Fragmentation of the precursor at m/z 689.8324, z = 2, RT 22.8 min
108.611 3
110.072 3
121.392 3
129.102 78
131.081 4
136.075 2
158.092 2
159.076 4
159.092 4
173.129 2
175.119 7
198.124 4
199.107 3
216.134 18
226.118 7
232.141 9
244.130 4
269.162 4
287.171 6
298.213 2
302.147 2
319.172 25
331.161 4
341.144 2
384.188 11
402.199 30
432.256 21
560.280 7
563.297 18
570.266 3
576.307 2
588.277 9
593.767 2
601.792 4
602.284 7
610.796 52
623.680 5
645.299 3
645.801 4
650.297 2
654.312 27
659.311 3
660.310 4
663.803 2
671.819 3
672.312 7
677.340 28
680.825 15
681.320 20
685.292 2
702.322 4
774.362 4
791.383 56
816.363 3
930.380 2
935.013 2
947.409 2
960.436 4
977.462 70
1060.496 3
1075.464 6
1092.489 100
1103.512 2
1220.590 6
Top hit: ASKDWNNMLSGR, probability 99%
Molecular formula: C57H91N19O19S
Calculated monoisotopic mass: 1377.6459 Da
Share of listed intensity explained: 82%
Protein match: Acetyltransferase (Amuc_0384, B2UNB1)
Taxon: Akkermansia muciniphila
Observed mass: 1377.650 Da
Peak labels:
m/z 131.081: a2
m/z 158.092: y1-NH3
m/z 159.076: b2
m/z 159.092: imm. W
m/z 175.119: y1
m/z 198.124: int SK-H2O
m/z 216.134: int SK
m/z 232.141: y2
m/z 244.130: int KD
m/z 269.162: b3-H2O
m/z 287.171: b3
m/z 302.147: y3-NH3
m/z 319.172: y3
m/z 331.161: int SKD
m/z 384.188: b4-H2O
m/z 402.199: b4
m/z 432.256: y4
m/z 560.280: a5
m/z 563.297: y5
m/z 570.266: b5-H2O
m/z 588.277: b5
m/z 593.767: b11-H2O++
m/z 601.792: y10-H2O++
m/z 602.284: y10-NH3++
m/z 610.796: y10++
m/z 645.801: y11-NH3++
m/z 654.312: y11++
m/z 660.310: y6-NH3
m/z 677.340: y6
m/z 680.825: parent-H2O++
m/z 681.320: parent-NH3++
m/z 685.292: b6-NH3
m/z 702.322: b6
m/z 774.362: y7-NH3
m/z 791.383: y7
m/z 816.363: b7
m/z 930.380: b8-NH3
m/z 947.409: b8
m/z 960.436: y8-NH3
m/z 977.462: y8
m/z 1060.496: b9
m/z 1075.464: y9-NH3
m/z 1092.489: y9
m/z 1220.590: y10

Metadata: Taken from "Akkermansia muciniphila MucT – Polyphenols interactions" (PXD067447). Sample species: Akkermansia muciniphila ATCC BAA-835. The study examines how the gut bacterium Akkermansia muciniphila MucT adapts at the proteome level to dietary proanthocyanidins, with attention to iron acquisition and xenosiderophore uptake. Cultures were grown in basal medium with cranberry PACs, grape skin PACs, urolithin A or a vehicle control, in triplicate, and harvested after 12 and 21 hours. Sample conditions: strain: MucT (ATCC BAA-835); material: cells; medium: basal medium; treatment: vehicle control; time: 12 h. The enzyme used for digestion was trypsin. The fragmentation method was HCD, and the measurements were made on Orbitrap Exploris 480.